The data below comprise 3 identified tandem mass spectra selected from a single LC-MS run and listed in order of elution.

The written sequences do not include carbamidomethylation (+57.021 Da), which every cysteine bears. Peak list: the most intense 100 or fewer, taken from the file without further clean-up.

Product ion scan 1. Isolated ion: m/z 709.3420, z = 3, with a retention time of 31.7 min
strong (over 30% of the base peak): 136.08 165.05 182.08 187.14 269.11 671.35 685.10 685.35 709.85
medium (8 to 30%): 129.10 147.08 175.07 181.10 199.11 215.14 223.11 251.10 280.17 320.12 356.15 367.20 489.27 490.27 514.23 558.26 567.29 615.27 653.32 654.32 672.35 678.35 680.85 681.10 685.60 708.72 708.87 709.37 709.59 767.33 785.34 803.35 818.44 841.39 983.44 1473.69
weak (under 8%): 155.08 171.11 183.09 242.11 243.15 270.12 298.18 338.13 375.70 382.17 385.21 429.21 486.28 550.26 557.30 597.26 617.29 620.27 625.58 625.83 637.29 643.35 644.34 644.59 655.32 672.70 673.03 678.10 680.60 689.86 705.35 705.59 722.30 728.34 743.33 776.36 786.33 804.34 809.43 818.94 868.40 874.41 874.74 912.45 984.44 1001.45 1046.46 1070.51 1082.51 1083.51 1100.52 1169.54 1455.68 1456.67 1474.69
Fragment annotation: 136.08 is imm Y, 182.08 is y1, 183.09 is y1 isotope, 242.11 is int. PGS, 243.15 is b2, 251.10 is y2-18, 269.11 is y2, 270.12 is y2 isotope, 280.17 is int. PTV-18, 298.18 is int. PTV, 338.13 is y3-18, 356.15 is y3, 385.21 is int. PTVS, 429.21 is int. NSNI, 514.23 is int. PGSSAN, 558.26 is b5, 643.35 is a6, 653.32 is y6, 654.32 is b6-17, 655.32 is b6-17 isotope, 671.35 is b6, 672.35 is b6 isotope, 728.34 is b15-18^2, 841.39 is y8, 912.45 is b9, 1070.51 is b11, 1456.67 is b15-17, 1473.69 is b15, 1474.69 is b15 isotope
Putative peptide: NKNSNIPGSSANTSTPTVSSY
Assignment confidence: 90%
Modified residues: none
Calculated monoisotopic mass: 2124.9924 Da
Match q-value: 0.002
From protein: Heterogeneous nuclear ribonucleoprotein U-like protein 1 (HNRNPUL1, Q9BUJ2)
Residues: 730-750
Measured neutral mass: 2125.004 Da

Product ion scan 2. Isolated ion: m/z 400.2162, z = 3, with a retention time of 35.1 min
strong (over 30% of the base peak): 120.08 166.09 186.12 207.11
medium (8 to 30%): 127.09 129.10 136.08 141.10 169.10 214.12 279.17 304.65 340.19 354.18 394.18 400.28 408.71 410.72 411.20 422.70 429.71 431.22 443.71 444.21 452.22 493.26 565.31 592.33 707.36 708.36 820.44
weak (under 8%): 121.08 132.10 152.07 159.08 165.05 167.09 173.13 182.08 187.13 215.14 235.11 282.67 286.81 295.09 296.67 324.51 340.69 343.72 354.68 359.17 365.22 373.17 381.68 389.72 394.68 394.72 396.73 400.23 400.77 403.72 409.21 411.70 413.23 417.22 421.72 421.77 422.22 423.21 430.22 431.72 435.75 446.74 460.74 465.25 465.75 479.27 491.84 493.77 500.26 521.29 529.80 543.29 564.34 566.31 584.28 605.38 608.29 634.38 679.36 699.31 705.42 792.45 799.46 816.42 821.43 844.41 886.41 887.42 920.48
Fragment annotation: 120.08 is imm F, 121.08 is imm F isotope, 166.09 is y1, 167.09 is y1 isotope, 186.12 is a2, 187.13 is a2 isotope, 214.12 is b2, 279.17 is y2, 411.20 is b8^2, 411.70 is b8^2 isotope, 435.75 is y8^2, 452.22 is b9-17^2, 460.74 is b9^2, 493.26 is y9^2, 493.77 is y9^2 isotope, 605.38 is y5, 799.46 is y7, 920.48 is b9
Putative peptide: NVDAGHRAVIF
Assignment confidence: 99%
Modified residues: none
Calculated monoisotopic mass: 1197.6255 Da
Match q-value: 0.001
From protein: Prohibitin 1 (PHB1, P35232)
Residues: 29-39
Measured neutral mass: 1197.627 Da

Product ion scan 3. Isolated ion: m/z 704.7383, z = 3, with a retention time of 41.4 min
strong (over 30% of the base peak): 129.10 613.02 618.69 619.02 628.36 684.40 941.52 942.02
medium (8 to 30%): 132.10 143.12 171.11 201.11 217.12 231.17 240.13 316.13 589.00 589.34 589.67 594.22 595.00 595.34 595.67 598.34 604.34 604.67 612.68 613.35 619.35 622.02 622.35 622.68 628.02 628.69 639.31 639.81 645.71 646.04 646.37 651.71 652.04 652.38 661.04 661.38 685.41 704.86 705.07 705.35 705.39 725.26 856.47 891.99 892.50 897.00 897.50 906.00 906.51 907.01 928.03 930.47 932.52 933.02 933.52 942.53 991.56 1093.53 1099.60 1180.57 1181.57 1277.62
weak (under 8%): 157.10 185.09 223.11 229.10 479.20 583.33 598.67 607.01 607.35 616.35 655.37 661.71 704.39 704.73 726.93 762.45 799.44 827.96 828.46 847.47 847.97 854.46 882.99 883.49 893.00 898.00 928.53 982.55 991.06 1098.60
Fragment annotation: 132.10 is y1, 185.09 is b3-18^2, 231.17 is y2, 240.13 is b2-18, 726.93 is b12^2, 827.96 is b14^2, 828.46 is b14^2 isotope, 847.47 is b15-18^2, 847.97 is b15-18^2 isotope, 856.47 is b15^2, 897.00 is b16-18^2, 897.50 is b16-18^2 isotope, 898.00 is b16-18^2 2nd isotope, 906.00 is b16^2, 906.51 is b16^2 isotope, 907.01 is b16^2 2nd isotope, 928.03 is y17^2, 928.53 is y17^2 isotope, 932.52 is b17-18^2, 933.02 is b17-18^2 isotope, 933.52 is b17-18^2 2nd isotope, 941.52 is b17^2, 942.02 is b17^2 isotope, 942.53 is b17^2 2nd isotope, 982.55 is b18-17^2, 991.06 is b18^2, 991.56 is b18^2 isotope
Putative peptide: EKEKLNERLAKLSDGVAVL
Assignment confidence: 99%
Modified residues: none
Calculated monoisotopic mass: 2111.1950 Da
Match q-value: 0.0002
From protein: 60 kDa heat shock protein, mitochondrial (HSPD1, P10809)
Residues: 386-404
Measured neutral mass: 2111.193 Da

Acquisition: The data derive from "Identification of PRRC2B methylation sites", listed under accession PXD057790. Material from Homo sapiens was analysed. enzyme=chymotrypsin. MS instrument: Q Exactive | fragmentation: HCD.